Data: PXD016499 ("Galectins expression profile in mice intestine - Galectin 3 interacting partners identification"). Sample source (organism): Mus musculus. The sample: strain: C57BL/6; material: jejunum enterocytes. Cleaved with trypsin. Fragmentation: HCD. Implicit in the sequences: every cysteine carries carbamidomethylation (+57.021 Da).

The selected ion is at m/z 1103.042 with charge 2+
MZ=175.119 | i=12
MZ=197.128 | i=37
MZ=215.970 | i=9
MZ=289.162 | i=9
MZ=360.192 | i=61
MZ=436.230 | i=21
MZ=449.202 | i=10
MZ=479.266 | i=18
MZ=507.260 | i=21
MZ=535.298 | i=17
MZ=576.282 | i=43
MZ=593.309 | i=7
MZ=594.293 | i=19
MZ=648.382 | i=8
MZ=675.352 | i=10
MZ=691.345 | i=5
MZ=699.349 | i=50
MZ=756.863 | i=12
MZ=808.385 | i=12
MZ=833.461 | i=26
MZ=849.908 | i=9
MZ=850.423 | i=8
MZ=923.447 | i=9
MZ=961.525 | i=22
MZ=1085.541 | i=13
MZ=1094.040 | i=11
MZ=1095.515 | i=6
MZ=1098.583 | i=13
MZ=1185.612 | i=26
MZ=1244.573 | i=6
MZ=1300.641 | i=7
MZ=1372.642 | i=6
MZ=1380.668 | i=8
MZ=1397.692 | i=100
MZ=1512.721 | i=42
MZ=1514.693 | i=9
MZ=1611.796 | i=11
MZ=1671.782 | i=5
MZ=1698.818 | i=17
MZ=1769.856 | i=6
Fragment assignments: 175.119 -> y1; 197.128 -> b2; 289.162 -> y2; 360.192 -> b3; 436.230 -> y3; 449.202 -> internal FSVD; 479.266 -> a4; 507.260 -> b4; 535.298 -> y4; 576.282 -> b5-H2O; 593.309 -> y10²⁺; 594.293 -> b5; 648.382 -> y5; 675.352 -> b6-H2O; 699.349 -> y12²⁺; 756.863 -> y13²⁺; 808.385 -> b7; 833.461 -> y7; 849.908 -> y15²⁺; 923.447 -> y16²⁺; 961.525 -> y8; 1094.040 -> precursor-H2O²⁺; 1098.583 -> y9; 1185.612 -> y10; 1300.641 -> y11; 1380.668 -> y12-NH3; 1397.692 -> y12; 1512.721 -> y13; 1611.796 -> y14; 1698.818 -> y15; 1769.856 -> b16
Interpretation: (+26.02)-LGYFSVDPDSHQGQIVFNR
Estimated confidence: 90%
Share of listed intensity explained: 91%
Backbone bonds with an ion: 16 of 18
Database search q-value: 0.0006
Protein's organism: Mus musculus